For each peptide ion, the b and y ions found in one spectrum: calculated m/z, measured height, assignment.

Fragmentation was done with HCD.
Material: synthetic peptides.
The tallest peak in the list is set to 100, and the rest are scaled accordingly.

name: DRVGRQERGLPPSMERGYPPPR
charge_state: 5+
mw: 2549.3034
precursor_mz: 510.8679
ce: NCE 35
mz_array: [175.119, 233.642, 272.135, 272.172, 292.667, 315.174, 333.181, 352.188, 369.224, 389.883, 421.217, 421.735, 422.234, 428.225, 429.549, 454.585, 461.899, 466.277, 483.595, 486.257, 499.268, 527.276, 551.777, 570.290, 570.635, 584.321, 584.326, 595.293, 641.331, 643.819, 656.335, 686.362, 692.346, 695.685, 748.888, 777.398]
intensity_array: [100, 24, 5, 14, 14, 4, 25, 31, 36, 21, 6, 23, 40, 3, 4, 7, 26, 62, 15, 16, 25, 14, 19, 21, 15, 8, 8, 62, 7, 98, 11, 21, 37, 7, 6, 7]
ann: ["y(1)", "y(4)++", "b(2)", "y(2)", "b(5)++", "y(5)++", "b(8)+++", "b(9)+++", "y(3)", "b(10)+++", "b(7)++", "y(7)++", "b(11)+++", "b(4)", "y(11)+++", "b(12)+++", "y(12)+++", "y(4)", "b(13)+++", "y(8)++", "b(8)++", "b(14)+++", "y(9)++", "b(15)+++", "y(15)+++", "b(10)++", "b(5)", "y(10)++", "b(17)+++", "y(11)++", "y(17)+++", "y(6)", "y(12)++", "b(18)+++", "y(13)++", "y(14)++"]

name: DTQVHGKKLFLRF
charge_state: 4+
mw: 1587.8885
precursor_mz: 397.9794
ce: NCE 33
mz_array: [166.086, 217.082, 218.139, 291.674, 322.187, 336.883, 348.216, 382.570, 412.263, 415.592, 435.271, 458.279, 475.277, 476.311, 491.961, 504.821, 573.351, 582.340, 622.885, 686.914, 695.424, 823.519, 951.614, 1008.635]
intensity_array: [24, 14, 2, 6, 25, 4, 3, 58, 18, 35, 83, 7, 3, 5, 9, 43, 63, 100, 22, 2, 52, 15, 4, 8]
ann: ["y(1)", "b(2)", "y(3)++", "y(4)++", "y(2)", "y(8)+++", "y(5)++", "y(9)+++", "y(6)++", "y(10)+++", "y(3)", "y(11)+++", "b(12)+++", "y(7)++", "y(12)+++", "y(8)++", "y(9)++", "y(4)", "y(10)++", "y(11)++", "y(5)", "y(6)", "y(7)", "y(8)"]

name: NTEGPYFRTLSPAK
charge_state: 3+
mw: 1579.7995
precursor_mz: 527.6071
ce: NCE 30
mz_array: [147.113, 216.098, 218.150, 315.203, 345.140, 386.737, 402.235, 460.272, 541.803, 590.330, 618.840, 683.362, 733.886, 919.536, 1082.599]
intensity_array: [13, 20, 2, 16, 1, 2, 8, 5, 4, 25, 100, 68, 10, 3, 1]
ann: ["y(1)", "b(2)", "y(2)", "y(3)", "b(3)", "y(7)++", "y(4)", "y(8)++", "y(9)++", "y(10)++", "y(11)++", "y(12)++", "y(13)++", "y(8)", "y(9)"]

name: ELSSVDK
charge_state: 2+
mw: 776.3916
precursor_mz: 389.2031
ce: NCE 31
mz_array: [147.113, 262.140, 361.208, 448.240, 535.272]
intensity_array: [81, 95, 32, 46, 100]
ann: ["y(1)", "y(2)", "y(3)", "y(4)", "y(5)"]

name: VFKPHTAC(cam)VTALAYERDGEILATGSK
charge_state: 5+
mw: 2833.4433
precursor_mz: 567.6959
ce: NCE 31
mz_array: [147.113, 196.611, 234.145, 247.144, 291.166, 305.179, 381.199, 392.214, 409.735, 463.251, 471.237, 520.771, 571.295, 576.335, 606.813, 638.331, 663.355, 685.346, 698.874, 719.862, 755.381, 811.923, 847.441, 1073.523]
intensity_array: [83, 6, 24, 24, 42, 7, 13, 71, 6, 100, 34, 13, 38, 53, 52, 27, 29, 13, 14, 81, 89, 24, 16, 29]
ann: ["y(1)", "y(4)++", "y(2)", "b(2)", "y(3)", "b(5)++", "b(10)+++", "y(4)", "y(8)++", "y(5)", "b(8)++", "b(9)++", "b(10)++", "y(6)", "b(11)++", "y(12)++", "b(12)++", "y(19)+++", "b(13)++", "y(13)++", "y(14)++", "y(15)++", "y(16)++", "b(19)++"]

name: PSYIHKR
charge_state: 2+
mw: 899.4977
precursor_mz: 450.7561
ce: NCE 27
mz_array: [175.119, 185.092, 277.182, 303.214, 348.155, 358.714, 402.230, 440.273, 461.239, 553.357, 598.298, 716.420, 726.393, 803.452]
intensity_array: [35, 34, 2, 14, 26, 26, 55, 52, 5, 37, 11, 71, 12, 100]
ann: ["y(1)", "b(2)", "y(4)++", "y(2)", "b(3)", "y(5)++", "y(6)++", "y(3)", "b(4)", "y(4)", "b(5)", "y(5)", "b(6)", "y(6)"]

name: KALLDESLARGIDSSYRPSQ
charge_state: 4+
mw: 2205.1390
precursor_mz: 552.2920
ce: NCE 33
mz_array: [147.076, 200.139, 234.108, 271.171, 313.223, 325.666, 331.161, 369.182, 379.208, 412.698, 426.307, 487.262, 541.334, 549.319, 577.830, 626.002, 633.315, 634.372, 650.326, 658.353, 668.834, 670.377, 687.364, 691.886, 725.376, 735.402, 737.358, 757.409, 768.892, 778.918, 824.390, 833.413, 860.449, 870.493]
intensity_array: [100, 10, 13, 2, 17, 3, 26, 4, 4, 2, 21, 39, 34, 6, 12, 16, 19, 10, 63, 6, 48, 23, 29, 50, 32, 17, 22, 21, 29, 7, 14, 4, 3, 2]
ann: ["y(1)", "b(2)", "y(2)", "b(5)++", "b(3)", "y(5)++", "y(3)", "y(6)++", "b(7)++", "y(7)++", "b(4)", "y(4)", "b(5)", "b(10)++", "b(11)++", "b(17)+++", "y(11)++", "b(12)++", "y(5)", "b(18)+++", "y(12)++", "b(6)", "b(19)+++", "b(13)++", "y(13)++", "b(14)++", "y(6)", "b(7)", "y(14)++", "b(15)++", "y(7)", "y(15)++", "b(16)++", "b(8)"]